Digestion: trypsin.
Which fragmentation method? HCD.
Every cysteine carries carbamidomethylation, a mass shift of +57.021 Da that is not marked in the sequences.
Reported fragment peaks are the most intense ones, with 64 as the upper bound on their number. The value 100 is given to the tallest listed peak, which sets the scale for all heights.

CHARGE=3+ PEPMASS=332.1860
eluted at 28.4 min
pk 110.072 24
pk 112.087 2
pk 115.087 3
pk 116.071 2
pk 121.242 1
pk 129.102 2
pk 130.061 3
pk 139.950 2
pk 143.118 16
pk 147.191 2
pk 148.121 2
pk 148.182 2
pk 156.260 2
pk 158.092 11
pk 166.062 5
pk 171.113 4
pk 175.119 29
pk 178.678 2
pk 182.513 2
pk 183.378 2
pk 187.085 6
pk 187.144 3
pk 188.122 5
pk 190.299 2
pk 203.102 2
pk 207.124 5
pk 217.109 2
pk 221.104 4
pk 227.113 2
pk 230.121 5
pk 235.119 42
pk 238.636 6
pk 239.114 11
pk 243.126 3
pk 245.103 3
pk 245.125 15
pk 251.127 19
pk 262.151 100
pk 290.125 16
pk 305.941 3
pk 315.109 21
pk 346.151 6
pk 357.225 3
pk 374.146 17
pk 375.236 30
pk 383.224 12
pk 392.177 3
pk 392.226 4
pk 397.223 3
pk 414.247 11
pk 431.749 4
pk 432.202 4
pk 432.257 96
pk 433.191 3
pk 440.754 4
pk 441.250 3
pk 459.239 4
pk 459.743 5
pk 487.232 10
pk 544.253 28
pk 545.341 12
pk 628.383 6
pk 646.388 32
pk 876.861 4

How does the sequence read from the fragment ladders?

Precursor m/z 332.1860 at 3+ works out to 993.536 Da neutral mass.

y-ion series, C-terminus onward, starting at 19.018 (water plus a proton):
y1 175.119: +156.101 = R
y2 262.151: +87.032 = S
y3 375.236: +113.085 = L/I
y4 432.257: +57.021 = G
y5 545.341: +113.084 = L/I
y6 646.388: +101.047 = T
Whole peptide (MH+) minus the last y ion: 348.16 = residues left unassigned

These singly charged ions give only part of the sequence: [348.16]TLGLSR. Leu and Ile weigh the same, so both are written L.

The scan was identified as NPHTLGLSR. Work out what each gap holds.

The gap of 348.16 is NPH, calculated 348.155.
The whole peptide comes to 993.536 Da, against 993.536 measured.

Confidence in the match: secure
Fragment annotation: 110.072 immonium H | 112.087 immonium R-NH3 | 143.118 int. LG-CO | 158.092 y1-NH3 | 171.113 int. LG | 175.119 y1 | 188.122 y3^2+ | 207.124 int. PH-CO | 221.104 int. HT-H2O | 235.119 int. PH | 239.114 int. HT | 245.125 y2-NH3 | 262.151 y2 | 357.225 y3-H2O | 375.236 y3 | 383.224 y7-H2O^2+ | 392.226 y7^2+ | 414.247 y4-H2O | 431.749 y8-H2O^2+ | 432.202 b4-H2O | 432.257 y4 | 440.754 y8^2+ | 545.341 y5 | 628.383 y6-H2O | 646.388 y6